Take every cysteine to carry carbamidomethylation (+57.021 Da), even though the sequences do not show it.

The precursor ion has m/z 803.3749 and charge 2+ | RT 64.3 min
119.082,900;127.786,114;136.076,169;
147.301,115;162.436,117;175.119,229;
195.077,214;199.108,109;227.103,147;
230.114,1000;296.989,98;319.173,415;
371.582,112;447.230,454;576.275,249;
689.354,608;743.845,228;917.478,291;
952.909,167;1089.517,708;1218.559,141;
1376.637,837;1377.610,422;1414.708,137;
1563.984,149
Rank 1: TQGTEGDLN[+0.9840]LEQGSR 0.99
PTMs: deamidation on N9
Chemical formula: C63H104N20O29
Error: +4.6 ppm
Cleavages seen: 9 of 14
Protein match: Paralemmin-3 (PALM3, A6NDB9)
Taxon: Homo sapiens
Marked peaks:
175.119 y1
319.173 y3
447.230 y4
576.275 y5
689.354 y6
917.478 y8
1089.517 y10
1218.559 y11
1376.637 y13
230.114 b2
743.845 y14-H2O^2

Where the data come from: Origin (species): Homo sapiens. Recorded for this sample: method: Q Exactive, LC-MS/MS. Protease: trypsin. Fragmentation mode: HCD.